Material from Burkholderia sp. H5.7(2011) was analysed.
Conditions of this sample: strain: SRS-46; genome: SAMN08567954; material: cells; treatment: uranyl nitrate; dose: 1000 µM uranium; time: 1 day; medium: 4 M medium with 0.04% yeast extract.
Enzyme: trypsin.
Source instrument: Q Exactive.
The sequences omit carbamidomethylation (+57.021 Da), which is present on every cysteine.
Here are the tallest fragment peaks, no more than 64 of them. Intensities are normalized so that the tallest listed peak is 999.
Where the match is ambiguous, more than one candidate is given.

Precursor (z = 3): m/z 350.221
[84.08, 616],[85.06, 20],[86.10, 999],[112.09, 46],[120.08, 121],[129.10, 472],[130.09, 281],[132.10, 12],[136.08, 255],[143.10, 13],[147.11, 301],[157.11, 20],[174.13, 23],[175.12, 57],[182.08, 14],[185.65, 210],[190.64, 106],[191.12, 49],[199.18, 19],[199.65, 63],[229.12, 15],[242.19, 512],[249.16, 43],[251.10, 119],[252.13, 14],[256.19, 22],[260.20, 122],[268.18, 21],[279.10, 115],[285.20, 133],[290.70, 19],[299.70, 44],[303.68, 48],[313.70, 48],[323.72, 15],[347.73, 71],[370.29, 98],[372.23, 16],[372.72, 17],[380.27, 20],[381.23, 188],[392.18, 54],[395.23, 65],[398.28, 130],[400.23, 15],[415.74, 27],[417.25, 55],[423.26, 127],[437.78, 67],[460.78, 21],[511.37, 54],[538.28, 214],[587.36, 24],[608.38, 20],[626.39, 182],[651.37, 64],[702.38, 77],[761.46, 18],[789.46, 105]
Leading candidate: RKLLDYLK
Est. probability: 0.99
PTMs: none
Molecular formula: C49H85N13O12
Calculated monoisotopic mass: 1047.6441 Da
Matched intensity: 74%
From protein: Small ribosomal subunit protein uS15 (rpsO, A0A095G4H4)
Neutral mass: 1047.641 Da
Order not fixed by the main ion series: R1-K2
Fragment assignments: immonium K-NH3 at 84.08; immonium L/I at 86.10; immonium R-NH3 at 112.09; y1-H2O+ at 129.10; y1-NH3+ at 130.09; immonium Y at 136.08; b2++ at 143.10; y1+ at 147.11; b3-H2O++ at 190.64; b3++ at 199.65; internal LD at 229.12; internal DY-CO at 251.10; b4++ at 256.19; y2+ at 260.20; b2-NH3+ at 268.18; internal DY at 279.10; b2+ at 285.20; b5++ at 313.70; a3+ at 370.29; b3-H2O+ at 380.27; internal LDY at 392.18; b6++ at 395.23; b3+ at 398.28; y3+ at 423.26; y7-H2O++ at 437.78; b4+ at 511.37; y4+ at 538.28; b5-H2O+ at 608.38; b5+ at 626.39; y5+ at 651.37; b6+ at 789.46